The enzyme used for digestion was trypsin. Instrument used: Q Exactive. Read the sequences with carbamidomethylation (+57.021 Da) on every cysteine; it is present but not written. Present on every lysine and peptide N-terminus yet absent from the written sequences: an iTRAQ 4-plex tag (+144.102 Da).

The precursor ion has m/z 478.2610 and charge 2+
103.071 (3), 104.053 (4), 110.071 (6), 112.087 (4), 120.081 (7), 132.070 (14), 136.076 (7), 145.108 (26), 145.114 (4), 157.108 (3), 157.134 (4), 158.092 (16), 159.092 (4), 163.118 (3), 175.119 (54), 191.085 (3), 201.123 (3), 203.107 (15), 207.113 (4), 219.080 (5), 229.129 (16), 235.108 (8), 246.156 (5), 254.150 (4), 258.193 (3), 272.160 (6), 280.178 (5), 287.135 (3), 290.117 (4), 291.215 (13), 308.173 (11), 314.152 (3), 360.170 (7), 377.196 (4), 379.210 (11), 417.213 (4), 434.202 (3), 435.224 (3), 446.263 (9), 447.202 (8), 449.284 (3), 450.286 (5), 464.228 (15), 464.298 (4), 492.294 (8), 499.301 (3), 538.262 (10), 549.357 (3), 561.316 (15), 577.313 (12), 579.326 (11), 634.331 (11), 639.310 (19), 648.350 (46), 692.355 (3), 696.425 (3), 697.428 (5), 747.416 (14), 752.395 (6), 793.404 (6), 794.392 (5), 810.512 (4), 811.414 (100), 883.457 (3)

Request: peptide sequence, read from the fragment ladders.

Precursor: m/z 478.2610; charge: 2+; neutral mass: 954.507 Da.

y ladder, starting at 19.018 for water plus a proton, read from the C-terminus:
y1 175.119: +156.101 = R
y2 246.156: +71.037 = A
y3 377.196: +131.040 = M
y4 464.228: +87.032 = S
y5 577.313: +113.085 = L/I
y6 648.350: +71.037 = A
MH+ - last y ion: 307.16 = Y with the terminal +144.10

b-ion ladder, read starting at the N-terminus, from a single proton (1.007):
b1 308.173: +307.166 = Y with the terminal +144.10
b2 379.210: +71.037 = A
b3 492.294: +113.084 = L/I
b4 579.326: +87.032 = S
The gap from the last b ion to the whole peptide (MH+, less water) is 358.18, which corresponds to a gap (residues unknown)

Matched to YAISMAR, 954.508 Da calc. Note that the steps do not separate L from I.

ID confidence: almost certain, 99%
Annotation: 175.12 is y1 +R, 246.16 is y2 +A, 377.20 is y3 +M, 464.23 is y4 +S, 577.31 is y5 +I, 648.35 is y6 +A, 308.17 is b1 +Y, 379.21 is b2 +A, 492.29 is b3 +I, 579.33 is b4 +S, 157.11 is y1-H2O, 158.09 is y1-NH3, 229.13 is y2-NH3, 360.17 is y3-NH3, 447.20 is y4-NH3, 561.32 is b4-H2O, 692.36 is b5-H2O, 280.18 is a1, 464.30 is a3, 191.09 is internal-SM-CO, 201.12 is internal-IS, 219.08 is internal-SM, 254.15 is internal-AIS-H2O, 272.16 is internal-AIS, 290.12 is internal-SMA, 104.05 is imm M, 112.09 is imm R-NH3, 136.08 is imm Y, 145.11 is intact tag